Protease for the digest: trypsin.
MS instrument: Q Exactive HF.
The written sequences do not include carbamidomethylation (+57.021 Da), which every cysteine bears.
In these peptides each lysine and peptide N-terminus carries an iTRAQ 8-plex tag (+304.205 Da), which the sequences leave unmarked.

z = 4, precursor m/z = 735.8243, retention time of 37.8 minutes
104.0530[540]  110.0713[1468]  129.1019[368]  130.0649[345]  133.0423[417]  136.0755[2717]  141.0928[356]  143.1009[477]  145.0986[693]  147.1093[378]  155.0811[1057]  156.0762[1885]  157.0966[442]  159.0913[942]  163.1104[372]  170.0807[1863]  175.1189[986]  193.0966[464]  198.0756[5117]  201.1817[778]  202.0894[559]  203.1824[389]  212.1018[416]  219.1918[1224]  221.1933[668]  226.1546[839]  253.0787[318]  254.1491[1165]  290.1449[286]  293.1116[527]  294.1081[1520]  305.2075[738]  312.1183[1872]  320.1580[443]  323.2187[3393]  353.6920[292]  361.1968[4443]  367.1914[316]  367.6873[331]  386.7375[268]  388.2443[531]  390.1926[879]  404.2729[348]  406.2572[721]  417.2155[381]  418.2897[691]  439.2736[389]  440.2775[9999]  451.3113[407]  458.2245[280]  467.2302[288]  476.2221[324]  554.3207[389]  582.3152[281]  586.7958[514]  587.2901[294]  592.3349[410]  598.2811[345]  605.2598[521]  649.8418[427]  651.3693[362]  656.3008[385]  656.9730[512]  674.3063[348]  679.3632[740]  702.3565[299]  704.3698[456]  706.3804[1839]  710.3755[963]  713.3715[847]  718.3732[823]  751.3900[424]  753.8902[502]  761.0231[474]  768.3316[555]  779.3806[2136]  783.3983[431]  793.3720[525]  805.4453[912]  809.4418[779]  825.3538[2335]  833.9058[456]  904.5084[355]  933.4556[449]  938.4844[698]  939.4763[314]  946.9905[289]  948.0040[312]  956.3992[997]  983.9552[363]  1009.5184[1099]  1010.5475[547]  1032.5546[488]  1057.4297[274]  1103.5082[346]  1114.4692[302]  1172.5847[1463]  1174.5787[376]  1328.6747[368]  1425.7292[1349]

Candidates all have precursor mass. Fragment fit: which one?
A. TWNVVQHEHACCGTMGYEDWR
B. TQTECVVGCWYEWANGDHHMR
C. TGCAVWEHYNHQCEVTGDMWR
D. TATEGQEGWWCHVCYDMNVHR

Option A.

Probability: 0.99
Labelled peaks: 104.0530 -> imm(M), 110.0713 -> imm(H), 133.0423 -> imm(C(cam)), 136.0755 -> imm(Y), 159.0913 -> imm(W), 175.1189 -> y1, 361.1968 -> y2, 406.2572 -> b1, 476.2221 -> y3, 592.3349 -> b2, 605.2598 -> y4, 649.8418 -> b8++, 706.3804 -> b3, 718.3732 -> b9++, 753.8902 -> b10++, 768.3316 -> y5, 805.4453 -> b4, 825.3538 -> y6, 833.9058 -> b11++, 904.5084 -> b5, 956.3992 -> y7, 983.9552 -> b14-H2O++, 1057.4297 -> y8, 1114.4692 -> y9